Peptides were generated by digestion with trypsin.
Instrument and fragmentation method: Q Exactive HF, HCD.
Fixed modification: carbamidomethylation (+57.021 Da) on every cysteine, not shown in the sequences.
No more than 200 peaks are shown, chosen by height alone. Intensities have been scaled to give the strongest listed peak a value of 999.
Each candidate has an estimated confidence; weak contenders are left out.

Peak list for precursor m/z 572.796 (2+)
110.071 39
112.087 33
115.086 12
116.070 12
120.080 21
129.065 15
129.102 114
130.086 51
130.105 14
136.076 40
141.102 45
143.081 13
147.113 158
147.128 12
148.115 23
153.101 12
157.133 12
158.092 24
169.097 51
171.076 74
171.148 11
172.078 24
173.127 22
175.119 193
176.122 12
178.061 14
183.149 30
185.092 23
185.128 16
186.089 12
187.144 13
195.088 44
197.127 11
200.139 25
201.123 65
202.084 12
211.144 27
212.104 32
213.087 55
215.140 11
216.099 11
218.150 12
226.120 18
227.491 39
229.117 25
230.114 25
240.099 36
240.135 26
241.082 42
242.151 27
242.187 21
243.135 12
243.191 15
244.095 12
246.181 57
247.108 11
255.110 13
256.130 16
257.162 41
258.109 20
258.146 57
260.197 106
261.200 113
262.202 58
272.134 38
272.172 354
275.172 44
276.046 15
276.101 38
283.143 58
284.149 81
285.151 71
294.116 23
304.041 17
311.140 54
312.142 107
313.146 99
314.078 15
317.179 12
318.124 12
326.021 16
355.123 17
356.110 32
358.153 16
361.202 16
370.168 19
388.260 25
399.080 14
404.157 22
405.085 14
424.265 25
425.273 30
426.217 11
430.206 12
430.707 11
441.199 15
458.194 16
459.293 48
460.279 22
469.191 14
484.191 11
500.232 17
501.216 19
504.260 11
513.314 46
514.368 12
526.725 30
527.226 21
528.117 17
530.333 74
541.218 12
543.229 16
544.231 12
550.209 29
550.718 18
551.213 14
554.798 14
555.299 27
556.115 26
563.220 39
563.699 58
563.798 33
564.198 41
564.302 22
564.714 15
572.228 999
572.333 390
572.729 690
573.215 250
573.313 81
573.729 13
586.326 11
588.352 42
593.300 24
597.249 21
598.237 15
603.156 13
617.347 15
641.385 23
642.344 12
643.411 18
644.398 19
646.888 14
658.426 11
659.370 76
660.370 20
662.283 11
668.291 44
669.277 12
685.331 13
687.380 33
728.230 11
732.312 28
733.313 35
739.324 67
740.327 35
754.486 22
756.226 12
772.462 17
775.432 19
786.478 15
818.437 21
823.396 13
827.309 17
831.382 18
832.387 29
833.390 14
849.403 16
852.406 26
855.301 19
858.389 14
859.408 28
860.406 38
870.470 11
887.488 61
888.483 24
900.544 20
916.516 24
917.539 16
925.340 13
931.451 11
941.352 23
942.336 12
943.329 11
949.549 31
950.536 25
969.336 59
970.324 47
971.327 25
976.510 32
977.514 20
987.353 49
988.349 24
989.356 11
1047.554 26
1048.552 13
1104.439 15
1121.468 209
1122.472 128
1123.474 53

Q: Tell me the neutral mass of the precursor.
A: Computed: 1143.577 Da. Method: (m/z − 1.00728) × 2.

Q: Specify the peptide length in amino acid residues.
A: 10 residues.

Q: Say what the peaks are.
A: 147.113 (y1), 275.172 (y2), 388.260 (y3), 459.293 (y4), 530.333 (y5), 659.370 (y6), 772.462 (y7), 887.488 (y8), 258.109 (b2), 129.102 (y1-H2O), 130.086 (y1-NH3), 257.162 (y2-H2O), 258.146 (y2-NH3), 513.314 (y5-NH3), 642.344 (y6-NH3), 870.470 (y8-NH3), 240.099 (b2-H2O), 241.082 (b2-NH3), 355.123 (b3-H2O), 356.110 (b3-NH3), 469.191 (b4-NH3), 597.249 (b5-H2O), 598.237 (b5-NH3), 668.291 (b6-H2O), 669.277 (b6-NH3), 739.324 (b7-H2O), 852.406 (b8-H2O), 230.114 (a2), 563.798 (precursor-H2O++), 130.105 (y1-H2O iso1), 148.115 (y1 iso1), 564.302 (precursor-H2O++ iso1), 660.370 (y6 iso1), 740.327 (b7-H2O iso1), 888.483 (y8 iso1)

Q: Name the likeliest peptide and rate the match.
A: QEDLEAALQK (near certain)

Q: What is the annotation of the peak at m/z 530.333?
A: The peak at m/z 530.333 comes from y5, that is, the last 5 residues (AALQK), charge 1+.